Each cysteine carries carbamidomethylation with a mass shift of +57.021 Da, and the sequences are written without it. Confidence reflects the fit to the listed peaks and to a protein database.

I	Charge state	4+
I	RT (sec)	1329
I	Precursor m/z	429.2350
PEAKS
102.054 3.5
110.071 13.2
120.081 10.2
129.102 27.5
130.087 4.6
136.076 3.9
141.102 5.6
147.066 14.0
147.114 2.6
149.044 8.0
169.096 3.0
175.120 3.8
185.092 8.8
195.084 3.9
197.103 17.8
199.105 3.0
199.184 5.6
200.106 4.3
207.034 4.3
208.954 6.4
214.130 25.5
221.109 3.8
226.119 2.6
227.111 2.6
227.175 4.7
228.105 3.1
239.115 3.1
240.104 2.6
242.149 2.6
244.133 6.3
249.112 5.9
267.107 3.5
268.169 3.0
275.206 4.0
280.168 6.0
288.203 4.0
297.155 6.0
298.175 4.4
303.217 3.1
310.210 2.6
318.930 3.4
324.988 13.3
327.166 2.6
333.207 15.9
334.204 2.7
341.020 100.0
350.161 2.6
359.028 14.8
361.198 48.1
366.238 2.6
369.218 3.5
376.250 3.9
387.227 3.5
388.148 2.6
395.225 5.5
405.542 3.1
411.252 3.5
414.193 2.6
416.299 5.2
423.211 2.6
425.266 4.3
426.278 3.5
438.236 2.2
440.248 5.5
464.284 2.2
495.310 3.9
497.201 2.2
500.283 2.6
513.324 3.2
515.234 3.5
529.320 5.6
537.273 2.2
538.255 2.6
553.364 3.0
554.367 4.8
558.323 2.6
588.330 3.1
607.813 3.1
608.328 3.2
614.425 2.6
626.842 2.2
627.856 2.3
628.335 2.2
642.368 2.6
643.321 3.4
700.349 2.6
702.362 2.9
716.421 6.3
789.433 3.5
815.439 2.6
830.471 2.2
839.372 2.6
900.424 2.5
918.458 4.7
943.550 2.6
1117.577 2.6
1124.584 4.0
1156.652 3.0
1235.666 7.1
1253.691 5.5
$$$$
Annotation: y1 (147.114), y2 (275.206), y3 (376.250), y4 (513.324), y5 (642.368), y6 (789.433), y7 (918.458), y9 (1117.577), y10++ (607.813), y10+++ (405.542), y11++ (643.321), b2 (227.175), y1-H2O (129.102), y1-NH3 (130.087), y4-H2O (495.310), b3-H2O (310.210), b4-H2O (411.252), a2 (199.184), Imm-E (102.054), Imm-H (110.071), Imm-F (120.081)
Potential peptides: {"ILTTAPAQEFEHTKK": "very likely"}
PTMs: none | Chemical formula: C77H124N20O24 | Calculated mass: 1712.9097 Da | Precursor mass error: +0.7 ppm | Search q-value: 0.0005 | Source protein: UTP--glucose-1-phosphate uridylyltransferase (UGP2, G1TI71) | Protein positions: 48-62 | Organism: Oryctolagus cuniculus

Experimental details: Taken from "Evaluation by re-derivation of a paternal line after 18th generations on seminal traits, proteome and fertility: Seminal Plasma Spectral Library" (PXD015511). The sample comes from Oryctolagus cuniculus. The digestion used trypsin. Data were collected on TripleTOF 5600.